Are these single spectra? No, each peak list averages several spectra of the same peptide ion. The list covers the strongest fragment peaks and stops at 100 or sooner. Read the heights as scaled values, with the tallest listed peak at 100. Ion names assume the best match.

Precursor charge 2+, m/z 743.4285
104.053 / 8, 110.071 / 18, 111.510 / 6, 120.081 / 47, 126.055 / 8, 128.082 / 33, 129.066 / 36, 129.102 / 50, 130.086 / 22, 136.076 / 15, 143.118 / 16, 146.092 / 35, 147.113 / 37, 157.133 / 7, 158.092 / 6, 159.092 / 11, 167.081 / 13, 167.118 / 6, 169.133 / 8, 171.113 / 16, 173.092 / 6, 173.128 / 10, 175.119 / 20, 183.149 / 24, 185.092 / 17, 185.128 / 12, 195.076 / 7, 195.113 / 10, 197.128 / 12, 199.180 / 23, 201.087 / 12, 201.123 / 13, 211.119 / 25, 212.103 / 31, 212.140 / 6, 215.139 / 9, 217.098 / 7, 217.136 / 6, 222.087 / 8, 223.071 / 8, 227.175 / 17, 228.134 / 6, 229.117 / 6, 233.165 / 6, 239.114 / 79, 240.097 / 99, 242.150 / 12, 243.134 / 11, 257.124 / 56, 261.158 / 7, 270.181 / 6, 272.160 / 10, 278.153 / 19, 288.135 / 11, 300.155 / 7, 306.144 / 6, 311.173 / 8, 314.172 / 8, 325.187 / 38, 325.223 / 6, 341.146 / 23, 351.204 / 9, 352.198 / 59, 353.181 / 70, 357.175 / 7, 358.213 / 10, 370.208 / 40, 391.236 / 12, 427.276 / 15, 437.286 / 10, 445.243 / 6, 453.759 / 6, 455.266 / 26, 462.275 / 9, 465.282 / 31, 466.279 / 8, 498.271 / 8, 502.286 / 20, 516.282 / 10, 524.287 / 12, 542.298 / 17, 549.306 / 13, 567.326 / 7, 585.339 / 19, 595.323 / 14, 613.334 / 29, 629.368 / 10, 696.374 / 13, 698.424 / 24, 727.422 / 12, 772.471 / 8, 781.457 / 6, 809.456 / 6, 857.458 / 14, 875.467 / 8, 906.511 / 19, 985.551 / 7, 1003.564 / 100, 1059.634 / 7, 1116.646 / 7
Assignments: 1003.564 = y9, 240.097 = b2-NH3, 239.114 = b2-H2O, 353.181 = b3-NH3, 352.198 = b3-H2O, 257.124 = b2, 129.102 = y1-H2O, 120.081 = F immonium, 370.208 = b3, 147.113 = y1, 465.282 = b4-H2O, 613.334 = int(PPLFSA), 455.266 = int(PPLF), 199.180 = int(LL-CO), 130.086 = y1-NH3, 502.286 = y9^2, 906.511 = y8, 278.153 = y2, 542.298 = int(PPLFS), 227.175 = int(LL), 549.306 = y5, 696.374 = y6, 242.150 = int(QL), 185.128 = int(AL), 391.236 = y3, 288.135 = int(FSA-H2O), 272.160 = int(SAL), 629.368 = int(PLFSAL), 358.213 = int(PLF), 516.282 = int(PLFSA), 195.113 = int(PP), 462.275 = y4, 104.053 = M immonium, 772.471 = b7-H2O, 466.279 = b4-H2O 13C, 1116.646 = y10, 157.133 = int(AL-CO), 261.158 = int(LF), 985.551 = y9-H2O, 306.144 = int(FSA), 445.243 = y4-NH3, 809.456 = y7, 233.165 = int(LF-CO), 167.118 = int(PP-CO), 453.759 = y8^2
Potential peptides: {"QQLLPPLFSALMK": "99%"}
Theoretical neutral mass: 1484.8425 Da
Matched intensity: 60%
Bond coverage: 11 of 12
Organism: Escherichia coli
Order taken from the database: none

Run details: Material from Escherichia coli was analysed. Ions fragmented via HCD.